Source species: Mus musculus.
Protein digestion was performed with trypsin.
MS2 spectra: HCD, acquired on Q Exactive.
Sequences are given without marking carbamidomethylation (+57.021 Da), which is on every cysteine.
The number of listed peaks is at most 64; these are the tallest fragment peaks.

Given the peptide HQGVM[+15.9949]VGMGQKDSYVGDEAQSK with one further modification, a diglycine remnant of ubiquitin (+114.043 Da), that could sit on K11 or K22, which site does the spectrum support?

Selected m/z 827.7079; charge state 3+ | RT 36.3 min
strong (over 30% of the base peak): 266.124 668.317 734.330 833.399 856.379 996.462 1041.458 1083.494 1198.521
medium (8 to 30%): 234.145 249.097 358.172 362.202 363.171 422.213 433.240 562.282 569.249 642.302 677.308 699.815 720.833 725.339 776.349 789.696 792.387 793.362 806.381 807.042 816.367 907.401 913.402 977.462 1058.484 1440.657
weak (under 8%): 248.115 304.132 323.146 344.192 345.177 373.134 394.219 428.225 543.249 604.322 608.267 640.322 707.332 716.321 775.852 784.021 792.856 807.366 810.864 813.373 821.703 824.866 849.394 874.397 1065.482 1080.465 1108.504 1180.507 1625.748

The assignment to K11 agrees with y7 at 734.330, y8 at 833.399 and y11 at 1198.521, while the assignment to K22 does not. K11 is the site: HQGVM[+15.9949]VGMGQK[+114.0429]DSYVGDEAQSK.

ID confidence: high
Peak annotations: 734.330 y7; 833.399 y8; 1198.521 y11; 1083.494 y10; 266.124 b2; 1041.458 b10; 856.379 b8; 668.317 b6; 996.462 y9; 562.282 y5; 234.145 y2; 569.249 b5; 725.339 b7; 433.240 y4; 422.213 b4; 249.097 b2-NH3; 1440.657 y12; 362.202 y3; 720.833 y12^2; 913.402 b9; 642.302 b11^2; 363.171 b7^2; 977.462 b10-CH4SO; 699.815 b12^2; 358.172 int(K[+114.0429]D); 677.308 y6; 816.367 y8-NH3; 776.349 y13-NH3^2; 907.401 y16^2; 640.322 a6; 1108.504 y20^2; 1625.748 y14; 604.322 b6-CH4SO; 428.225 int(GQK[+114.0429]); 394.219 a4; 248.115 b2-H2O; 344.192 y3-H2O; 821.703 prec-H2O^3; 345.177 y3-NH3; 813.373 y14^2; 707.332 b7-H2O; 874.397 b15^2; 775.852 y13-H2O^2; 608.267 int(K[+114.0429]DSY); 373.134 int(GDEA); 323.146 b3; 304.132 int(GVM[+15.9949]); 543.249 int(GQK[+114.0429]D); 824.866 b14^2; 1180.507 y11-H2O; 1065.482 y10-H2O; 716.321 y7-H2O